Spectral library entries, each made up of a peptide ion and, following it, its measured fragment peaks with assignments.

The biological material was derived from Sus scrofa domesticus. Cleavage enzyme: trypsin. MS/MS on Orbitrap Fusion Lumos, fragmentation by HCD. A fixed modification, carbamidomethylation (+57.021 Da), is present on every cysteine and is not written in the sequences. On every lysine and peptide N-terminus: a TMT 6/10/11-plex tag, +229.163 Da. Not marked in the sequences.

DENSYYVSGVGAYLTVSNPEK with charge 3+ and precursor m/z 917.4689
- 120.081|3
- 136.075|65 immonium Y
- 138.055|12
- 173.128|6
- 175.119|6
- 188.159|3
- 204.086|4
- 215.139|4 int(LT)
- 226.118|7 int(VSG-H2O)
- 230.170|52 tag ion
- 244.128|3 int(VSG)
- 248.180|4
- 249.159|5
- 292.128|3 int(GAY)
- 301.150|4 int(VSN)
- 301.689|5 y3++
- 329.155|3
- 329.238|4
- 332.160|5
- 345.197|7 b1
- 360.191|5
- 372.188|4
- 376.275|47 y1
- 410.687|6
- 419.692|5
- 442.323|3
- 446.244|4 a2
- 474.239|9 b2
- 487.308|3 y2-H2O
- 501.224|13
- 505.318|9 y2
- 550.758|9
- 570.381|7
- 584.360|5 y3-H2O
- 588.282|11 b3
- 594.274|3
- 601.368|3
- 602.371|85 y3
- 613.779|6
- 647.319|9 a4
- 657.304|15 b4-H2O
- 675.314|42 b4
- 699.387|5 y4-NH3
- 716.413|16 y4
- 733.444|6
- 792.370|4
- 803.445|31 y5
- 810.382|23 a5
- 820.366|14 b5-H2O
- 838.377|100 b5
- 846.528|4
- 902.513|8 y6
- 973.445|19 a6
- 1001.440|90 b6
- 1003.561|12 y7
- 1072.513|4 a7
- 1100.508|34 b7
- 1116.646|4 y8
- 1169.531|6 b8-H2O
- 1187.540|10 b8
- 1226.549|7 b9-H2O
- 1244.562|19 b9
- 1343.629|5 b10
- 1400.651|6 b11
Probability: 99%

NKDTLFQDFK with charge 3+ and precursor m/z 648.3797
- 110.071|22
- 120.081|18 immonium F
- 136.076|11
- 146.081|5
- 173.149|4
- 175.119|14
- 176.159|7
- 188.159|9
- 197.128|5
- 212.103|4
- 213.087|5
- 230.113|6
- 230.170|100 tag ion
- 239.113|6
- 240.097|9
- 247.196|4
- 248.180|13
- 259.165|5
- 269.149|7
- 287.160|7
- 315.259|8
- 343.254|12
- 358.229|6
- 376.275|56 y1
- 408.752|24 b3++
- 433.297|13
- 445.278|4
- 447.241|8
- 459.276|14 b4++
- 463.307|5
- 490.321|7
- 501.821|11
- 515.818|8 b5++
- 522.341|5
- 523.344|39 y2
- 556.774|4
- 561.359|5
- 575.355|7
- 589.353|4 b6++
- 607.341|4
- 624.391|14
- 638.370|8 y3
- 645.337|4
- 645.377|12
- 646.339|5
- 658.371|4
- 659.371|6
- 661.335|4
- 662.333|5
- 673.371|9
- 710.895|8 b8++
- 753.452|5
- 758.437|4
- 766.428|6 y4
- 816.497|5 b3
- 845.469|4
- 881.510|4
- 893.497|6
- 913.496|6 y5
- 944.539|5
- 953.508|5
- 975.482|9
- 1137.627|4
- 1138.628|7
Probability: 99%

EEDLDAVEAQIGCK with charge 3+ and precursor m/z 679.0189
- 110.071|38
- 120.081|16
- 136.076|9
- 175.119|21
- 181.593|9
- 197.128|11
- 217.133|51
- 230.170|100 tag ion
- 243.134|11
- 245.077|12
- 245.128|41
- 248.180|9
- 255.173|12
- 269.171|20
- 288.203|41
- 296.692|13
- 297.682|35
- 301.243|17
- 310.689|18
- 315.259|11
- 319.695|33
- 329.239|34
- 343.254|19
- 344.197|9
- 345.219|26
- 346.208|35
- 359.216|39 b1
- 368.222|16
- 376.276|58 y1
- 400.276|25
- 418.753|29
- 427.758|24
- 432.751|17
- 441.756|19
- 442.323|34
- 456.339|9
- 459.224|23
- 468.287|9
- 487.308|9
- 505.319|39
- 509.340|29
- 536.307|12 y2
- 537.335|62
- 539.798|21
- 548.803|12
- 555.407|22
- 593.328|49 y3
- 594.357|54
- 603.283|21 b3
- 610.388|25
- 620.372|16
- 624.429|11
- 638.383|67
- 642.377|9
- 642.439|18
- 706.412|14 y4
- 713.476|13
- 802.440|11
- 831.393|70 b5
- 854.509|9
- 882.502|10
- 902.431|65 b6
- 1001.498|16 b7
- 1069.646|9
Probability: 99%